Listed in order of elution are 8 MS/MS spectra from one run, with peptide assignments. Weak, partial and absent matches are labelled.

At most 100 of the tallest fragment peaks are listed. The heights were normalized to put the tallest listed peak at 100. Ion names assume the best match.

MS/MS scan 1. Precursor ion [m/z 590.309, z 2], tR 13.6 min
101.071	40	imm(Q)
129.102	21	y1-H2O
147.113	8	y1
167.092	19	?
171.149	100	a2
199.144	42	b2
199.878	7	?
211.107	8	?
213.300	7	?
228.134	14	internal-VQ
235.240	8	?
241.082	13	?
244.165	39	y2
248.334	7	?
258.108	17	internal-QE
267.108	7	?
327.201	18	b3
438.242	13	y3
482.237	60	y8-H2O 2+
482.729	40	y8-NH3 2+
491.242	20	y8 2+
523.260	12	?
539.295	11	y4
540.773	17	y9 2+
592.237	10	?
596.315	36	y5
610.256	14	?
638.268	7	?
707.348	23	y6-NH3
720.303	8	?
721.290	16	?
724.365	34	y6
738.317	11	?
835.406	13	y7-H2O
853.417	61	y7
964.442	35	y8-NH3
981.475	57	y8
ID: VVQEQGTH(cam)PK, medium

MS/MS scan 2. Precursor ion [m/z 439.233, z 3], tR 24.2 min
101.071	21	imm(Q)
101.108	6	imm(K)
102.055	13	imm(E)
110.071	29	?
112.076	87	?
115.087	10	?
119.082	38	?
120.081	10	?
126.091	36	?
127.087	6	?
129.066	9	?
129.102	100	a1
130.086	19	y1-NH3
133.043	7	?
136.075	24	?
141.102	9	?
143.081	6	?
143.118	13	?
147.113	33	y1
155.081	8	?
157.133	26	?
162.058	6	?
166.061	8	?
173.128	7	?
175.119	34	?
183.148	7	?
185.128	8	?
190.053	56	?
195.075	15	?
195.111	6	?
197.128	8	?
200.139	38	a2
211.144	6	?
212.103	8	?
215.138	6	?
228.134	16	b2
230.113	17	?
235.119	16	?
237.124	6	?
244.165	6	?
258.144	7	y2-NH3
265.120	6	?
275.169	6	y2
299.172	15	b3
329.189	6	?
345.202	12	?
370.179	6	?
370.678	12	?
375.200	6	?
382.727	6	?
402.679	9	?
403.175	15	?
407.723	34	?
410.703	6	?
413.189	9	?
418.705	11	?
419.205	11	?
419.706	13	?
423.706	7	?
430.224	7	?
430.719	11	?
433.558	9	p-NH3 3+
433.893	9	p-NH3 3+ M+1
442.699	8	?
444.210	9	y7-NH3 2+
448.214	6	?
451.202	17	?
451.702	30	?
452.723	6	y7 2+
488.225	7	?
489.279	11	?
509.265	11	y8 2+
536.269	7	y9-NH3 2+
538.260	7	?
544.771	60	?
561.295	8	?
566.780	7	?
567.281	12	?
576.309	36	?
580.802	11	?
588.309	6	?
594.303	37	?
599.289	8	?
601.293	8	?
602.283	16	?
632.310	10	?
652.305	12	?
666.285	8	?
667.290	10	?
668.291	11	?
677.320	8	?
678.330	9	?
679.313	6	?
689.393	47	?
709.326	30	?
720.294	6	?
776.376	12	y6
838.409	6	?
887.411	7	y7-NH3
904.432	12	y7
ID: K(fo)AALQDEKEQK, low

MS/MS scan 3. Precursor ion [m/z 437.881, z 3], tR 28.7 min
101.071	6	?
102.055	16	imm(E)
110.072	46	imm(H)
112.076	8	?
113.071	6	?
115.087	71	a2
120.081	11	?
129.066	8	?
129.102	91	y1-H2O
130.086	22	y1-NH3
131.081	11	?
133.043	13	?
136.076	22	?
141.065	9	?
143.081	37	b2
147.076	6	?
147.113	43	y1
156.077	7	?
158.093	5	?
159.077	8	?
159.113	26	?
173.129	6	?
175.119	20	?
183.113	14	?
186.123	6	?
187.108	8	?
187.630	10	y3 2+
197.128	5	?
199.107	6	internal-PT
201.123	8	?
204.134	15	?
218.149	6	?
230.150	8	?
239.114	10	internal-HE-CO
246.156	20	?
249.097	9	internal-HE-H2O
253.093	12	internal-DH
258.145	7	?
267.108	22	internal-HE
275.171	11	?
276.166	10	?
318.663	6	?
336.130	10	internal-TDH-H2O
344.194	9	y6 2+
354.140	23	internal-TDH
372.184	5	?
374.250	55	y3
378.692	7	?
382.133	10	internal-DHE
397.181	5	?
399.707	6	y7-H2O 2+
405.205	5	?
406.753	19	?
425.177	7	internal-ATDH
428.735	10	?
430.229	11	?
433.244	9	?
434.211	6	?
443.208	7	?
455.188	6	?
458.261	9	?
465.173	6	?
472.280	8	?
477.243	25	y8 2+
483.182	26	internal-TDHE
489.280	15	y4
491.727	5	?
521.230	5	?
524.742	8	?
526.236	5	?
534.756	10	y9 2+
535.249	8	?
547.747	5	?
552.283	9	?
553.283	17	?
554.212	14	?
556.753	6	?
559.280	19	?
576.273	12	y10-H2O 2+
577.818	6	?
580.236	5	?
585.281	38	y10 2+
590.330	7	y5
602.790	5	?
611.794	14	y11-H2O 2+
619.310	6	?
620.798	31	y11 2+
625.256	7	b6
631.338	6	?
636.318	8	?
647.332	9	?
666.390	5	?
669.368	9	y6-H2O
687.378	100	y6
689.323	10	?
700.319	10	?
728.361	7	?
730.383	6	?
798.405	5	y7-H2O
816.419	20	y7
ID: AATDHEPTDARK, high
Calculated monoisotopic mass: 1310.6215 Da
Bonds covered: 10 of 11
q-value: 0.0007
Protein: Glutamyl aminopeptidase (Enpep, P16406)

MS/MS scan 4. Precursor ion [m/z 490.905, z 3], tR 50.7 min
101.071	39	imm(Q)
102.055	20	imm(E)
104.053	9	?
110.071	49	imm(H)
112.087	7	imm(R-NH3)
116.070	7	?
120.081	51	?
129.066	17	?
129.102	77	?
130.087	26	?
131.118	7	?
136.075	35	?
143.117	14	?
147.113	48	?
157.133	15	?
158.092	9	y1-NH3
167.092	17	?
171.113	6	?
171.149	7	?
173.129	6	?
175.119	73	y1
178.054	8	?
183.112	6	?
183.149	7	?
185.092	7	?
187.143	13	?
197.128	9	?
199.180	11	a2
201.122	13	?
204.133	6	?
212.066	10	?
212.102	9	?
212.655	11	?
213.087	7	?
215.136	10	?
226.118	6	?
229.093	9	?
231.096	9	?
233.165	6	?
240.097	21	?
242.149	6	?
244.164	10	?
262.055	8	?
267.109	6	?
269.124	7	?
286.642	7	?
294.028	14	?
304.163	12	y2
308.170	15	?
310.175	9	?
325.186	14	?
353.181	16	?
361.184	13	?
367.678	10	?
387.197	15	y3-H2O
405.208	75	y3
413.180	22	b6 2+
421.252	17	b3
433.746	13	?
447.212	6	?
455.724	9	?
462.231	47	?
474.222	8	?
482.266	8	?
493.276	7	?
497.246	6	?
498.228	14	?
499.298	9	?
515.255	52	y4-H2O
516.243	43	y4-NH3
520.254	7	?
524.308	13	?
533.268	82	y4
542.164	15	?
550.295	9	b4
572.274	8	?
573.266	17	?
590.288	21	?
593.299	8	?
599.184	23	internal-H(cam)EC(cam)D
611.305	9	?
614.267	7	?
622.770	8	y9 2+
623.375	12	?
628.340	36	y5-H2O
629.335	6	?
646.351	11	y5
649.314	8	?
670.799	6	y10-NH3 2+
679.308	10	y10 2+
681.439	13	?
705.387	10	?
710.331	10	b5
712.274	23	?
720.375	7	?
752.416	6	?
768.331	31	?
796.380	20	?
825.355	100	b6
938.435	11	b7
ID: ILH(cam)EC(cam)DLQTER, medium

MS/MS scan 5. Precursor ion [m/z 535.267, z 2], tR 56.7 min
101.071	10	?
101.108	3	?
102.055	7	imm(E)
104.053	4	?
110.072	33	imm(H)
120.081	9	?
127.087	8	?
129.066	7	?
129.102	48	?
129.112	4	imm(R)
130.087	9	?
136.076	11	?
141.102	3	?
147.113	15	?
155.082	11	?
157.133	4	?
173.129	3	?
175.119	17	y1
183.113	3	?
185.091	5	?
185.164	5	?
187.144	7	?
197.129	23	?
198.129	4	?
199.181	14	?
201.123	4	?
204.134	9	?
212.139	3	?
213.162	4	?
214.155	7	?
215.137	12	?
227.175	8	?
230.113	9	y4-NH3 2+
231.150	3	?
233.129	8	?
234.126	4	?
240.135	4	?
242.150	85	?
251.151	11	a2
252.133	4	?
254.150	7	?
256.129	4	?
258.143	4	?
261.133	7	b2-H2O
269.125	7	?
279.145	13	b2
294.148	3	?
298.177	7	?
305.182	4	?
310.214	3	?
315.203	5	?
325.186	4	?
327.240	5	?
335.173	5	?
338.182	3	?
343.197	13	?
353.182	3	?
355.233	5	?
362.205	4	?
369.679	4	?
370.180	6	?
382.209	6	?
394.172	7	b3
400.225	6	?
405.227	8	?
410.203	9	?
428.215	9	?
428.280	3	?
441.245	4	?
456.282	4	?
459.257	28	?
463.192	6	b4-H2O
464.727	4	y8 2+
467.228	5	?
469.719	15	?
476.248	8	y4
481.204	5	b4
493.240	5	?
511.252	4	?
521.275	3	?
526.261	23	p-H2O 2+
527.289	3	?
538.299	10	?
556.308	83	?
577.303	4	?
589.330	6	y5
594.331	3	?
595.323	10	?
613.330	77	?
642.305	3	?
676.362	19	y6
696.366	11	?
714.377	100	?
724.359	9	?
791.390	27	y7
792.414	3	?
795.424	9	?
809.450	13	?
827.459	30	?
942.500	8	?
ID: (fo)-LHDSLATER, medium

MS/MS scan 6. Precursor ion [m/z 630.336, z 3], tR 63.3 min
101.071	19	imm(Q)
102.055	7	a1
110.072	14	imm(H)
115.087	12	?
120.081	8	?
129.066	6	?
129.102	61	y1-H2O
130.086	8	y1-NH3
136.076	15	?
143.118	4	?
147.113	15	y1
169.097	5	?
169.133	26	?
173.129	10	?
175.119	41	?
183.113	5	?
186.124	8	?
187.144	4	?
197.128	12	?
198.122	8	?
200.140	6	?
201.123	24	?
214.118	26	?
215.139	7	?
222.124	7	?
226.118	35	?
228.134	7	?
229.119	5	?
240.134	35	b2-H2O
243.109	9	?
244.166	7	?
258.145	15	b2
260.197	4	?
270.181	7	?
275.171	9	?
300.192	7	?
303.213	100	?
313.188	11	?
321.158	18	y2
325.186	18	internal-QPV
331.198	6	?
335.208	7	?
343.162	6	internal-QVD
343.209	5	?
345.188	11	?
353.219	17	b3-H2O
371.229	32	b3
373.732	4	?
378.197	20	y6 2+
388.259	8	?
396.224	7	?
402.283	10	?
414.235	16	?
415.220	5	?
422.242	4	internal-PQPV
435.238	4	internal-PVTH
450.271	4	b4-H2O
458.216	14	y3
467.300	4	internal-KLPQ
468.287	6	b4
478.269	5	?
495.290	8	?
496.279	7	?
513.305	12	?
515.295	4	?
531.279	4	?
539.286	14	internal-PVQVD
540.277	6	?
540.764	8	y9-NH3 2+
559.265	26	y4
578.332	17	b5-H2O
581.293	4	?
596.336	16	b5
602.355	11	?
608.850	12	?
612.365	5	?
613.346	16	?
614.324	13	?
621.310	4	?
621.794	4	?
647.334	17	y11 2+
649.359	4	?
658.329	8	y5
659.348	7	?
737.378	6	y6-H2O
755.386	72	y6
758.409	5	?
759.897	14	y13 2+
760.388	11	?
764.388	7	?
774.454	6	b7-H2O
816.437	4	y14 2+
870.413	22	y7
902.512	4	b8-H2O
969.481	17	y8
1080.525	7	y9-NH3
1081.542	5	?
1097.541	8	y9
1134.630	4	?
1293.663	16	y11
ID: EKLPQPVQVDPVTHC(pam)K, medium

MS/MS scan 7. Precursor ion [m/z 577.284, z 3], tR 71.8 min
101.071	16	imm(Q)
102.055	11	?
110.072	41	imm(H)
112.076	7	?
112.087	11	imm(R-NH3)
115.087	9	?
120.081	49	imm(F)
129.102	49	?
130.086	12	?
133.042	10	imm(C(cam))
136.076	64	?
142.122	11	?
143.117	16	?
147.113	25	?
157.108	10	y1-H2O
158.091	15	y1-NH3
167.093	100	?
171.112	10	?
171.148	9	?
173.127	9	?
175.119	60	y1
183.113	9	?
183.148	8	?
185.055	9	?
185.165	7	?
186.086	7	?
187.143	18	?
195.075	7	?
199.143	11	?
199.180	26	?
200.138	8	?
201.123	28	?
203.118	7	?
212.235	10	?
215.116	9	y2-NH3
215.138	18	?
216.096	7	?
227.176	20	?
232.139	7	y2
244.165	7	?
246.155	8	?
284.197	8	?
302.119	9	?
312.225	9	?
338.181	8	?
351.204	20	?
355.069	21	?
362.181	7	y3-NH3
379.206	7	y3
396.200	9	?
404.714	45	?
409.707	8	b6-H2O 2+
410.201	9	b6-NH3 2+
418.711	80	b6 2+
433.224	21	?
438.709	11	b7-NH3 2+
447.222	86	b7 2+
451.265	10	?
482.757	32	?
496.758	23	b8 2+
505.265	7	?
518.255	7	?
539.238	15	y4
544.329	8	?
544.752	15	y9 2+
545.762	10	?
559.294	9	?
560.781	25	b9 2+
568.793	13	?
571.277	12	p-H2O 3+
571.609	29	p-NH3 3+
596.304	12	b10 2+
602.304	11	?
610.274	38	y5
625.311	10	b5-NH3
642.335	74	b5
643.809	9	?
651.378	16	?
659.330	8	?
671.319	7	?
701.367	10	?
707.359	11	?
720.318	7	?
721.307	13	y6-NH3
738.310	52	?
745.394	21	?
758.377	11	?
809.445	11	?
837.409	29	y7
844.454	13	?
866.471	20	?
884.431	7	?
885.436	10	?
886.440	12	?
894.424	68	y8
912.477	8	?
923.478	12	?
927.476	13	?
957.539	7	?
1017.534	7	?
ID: RLWADH(cam)GVQAC(cam)FGR, fairly high
Calculated monoisotopic mass: 1728.8267 Da
Bonds covered: 9 of 13
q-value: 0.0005
Protein: Guanine nucleotide-binding protein G(i) subunit alpha-2 (Gnai2, P08752)

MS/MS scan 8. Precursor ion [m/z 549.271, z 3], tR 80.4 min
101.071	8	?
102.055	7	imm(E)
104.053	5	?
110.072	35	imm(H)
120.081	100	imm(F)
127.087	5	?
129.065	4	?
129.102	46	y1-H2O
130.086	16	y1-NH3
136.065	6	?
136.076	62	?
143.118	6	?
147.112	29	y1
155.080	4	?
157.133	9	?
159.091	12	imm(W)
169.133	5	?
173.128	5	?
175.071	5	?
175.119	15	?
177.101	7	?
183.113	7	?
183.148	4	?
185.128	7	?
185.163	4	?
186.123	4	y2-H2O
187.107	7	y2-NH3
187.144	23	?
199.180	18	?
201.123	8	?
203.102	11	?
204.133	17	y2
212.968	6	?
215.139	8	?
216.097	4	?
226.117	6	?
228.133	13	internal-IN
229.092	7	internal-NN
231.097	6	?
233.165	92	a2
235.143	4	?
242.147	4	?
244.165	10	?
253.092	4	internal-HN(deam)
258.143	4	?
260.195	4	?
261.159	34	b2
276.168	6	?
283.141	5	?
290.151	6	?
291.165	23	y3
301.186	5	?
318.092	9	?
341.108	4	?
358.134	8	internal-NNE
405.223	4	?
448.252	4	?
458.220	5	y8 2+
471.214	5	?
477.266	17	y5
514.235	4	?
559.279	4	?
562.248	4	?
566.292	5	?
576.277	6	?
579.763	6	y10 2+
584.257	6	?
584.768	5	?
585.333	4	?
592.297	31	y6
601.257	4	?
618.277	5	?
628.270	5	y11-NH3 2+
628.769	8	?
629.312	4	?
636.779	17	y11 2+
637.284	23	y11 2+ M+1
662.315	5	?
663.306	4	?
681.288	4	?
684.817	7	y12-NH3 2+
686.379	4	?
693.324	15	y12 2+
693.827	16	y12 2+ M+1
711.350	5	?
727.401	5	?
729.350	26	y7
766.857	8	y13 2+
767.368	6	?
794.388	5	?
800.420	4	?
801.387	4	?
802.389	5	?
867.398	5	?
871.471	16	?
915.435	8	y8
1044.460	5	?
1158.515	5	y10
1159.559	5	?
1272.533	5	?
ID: IFINNEWHN(deam)SVSGK, high
Calculated monoisotopic mass: 1644.7896 Da
Bonds covered: 11 of 13
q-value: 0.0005
Protein: Aldehyde dehydrogenase 1A1 (Aldh1a1, P24549)

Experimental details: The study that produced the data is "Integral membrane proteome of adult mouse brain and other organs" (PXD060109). The sample was prepared from Mus musculus. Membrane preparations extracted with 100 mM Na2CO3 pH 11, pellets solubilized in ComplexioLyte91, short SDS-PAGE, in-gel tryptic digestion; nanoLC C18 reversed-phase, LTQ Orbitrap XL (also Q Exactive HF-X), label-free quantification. Experimental condition: genotype: wild type; material: lung; extract: integral membrane fraction (carbonate-extracted); time: adult. The sample was digested using trypsin.